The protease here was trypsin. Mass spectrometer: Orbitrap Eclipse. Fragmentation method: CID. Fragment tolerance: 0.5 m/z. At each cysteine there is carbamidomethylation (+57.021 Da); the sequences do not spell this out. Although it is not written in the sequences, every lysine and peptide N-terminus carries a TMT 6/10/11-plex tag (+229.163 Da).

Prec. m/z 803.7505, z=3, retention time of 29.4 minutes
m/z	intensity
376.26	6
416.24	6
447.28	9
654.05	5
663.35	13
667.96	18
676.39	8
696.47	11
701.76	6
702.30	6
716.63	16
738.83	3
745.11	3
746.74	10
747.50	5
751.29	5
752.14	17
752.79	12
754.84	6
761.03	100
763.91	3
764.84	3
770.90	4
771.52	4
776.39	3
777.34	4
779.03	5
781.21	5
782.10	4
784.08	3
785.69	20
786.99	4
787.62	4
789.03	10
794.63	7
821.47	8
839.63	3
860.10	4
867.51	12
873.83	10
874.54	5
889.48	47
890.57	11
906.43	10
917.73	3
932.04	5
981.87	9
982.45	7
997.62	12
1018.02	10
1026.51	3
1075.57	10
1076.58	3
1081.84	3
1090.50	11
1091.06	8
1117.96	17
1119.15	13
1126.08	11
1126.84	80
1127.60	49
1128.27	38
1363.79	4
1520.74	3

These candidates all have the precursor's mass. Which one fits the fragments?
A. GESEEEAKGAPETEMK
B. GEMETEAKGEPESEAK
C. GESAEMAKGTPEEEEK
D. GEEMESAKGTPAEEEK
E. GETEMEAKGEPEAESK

Answer: B

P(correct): 0.99
Matched peaks:
m/z 376.26: y1 +K
m/z 447.28: y2 +A
m/z 663.35: y4 +SE
m/z 889.48: y6 +PE
m/z 1075.57: y8 +GE
m/z 752.79: y10 2+ +AK
m/z 867.51: y12 2+ +TE
m/z 932.04: y13 2+ +E
m/z 997.62: y14 2+ +M
m/z 416.24: b2 +GE
m/z 676.39: b4 +ME
m/z 777.34: b5 +T
m/z 906.43: b6 +E
m/z 667.96: b8 2+ +AK
m/z 696.47: b9 2+ +G
m/z 1520.74: b10 +E
m/z 761.03: b10 2+
m/z 873.83: b12 2+ +PE
m/z 917.73: b13 2+ +S
m/z 981.87: b14 2+ +E
m/z 890.57: y6 M+1
m/z 1076.58: y8 M+1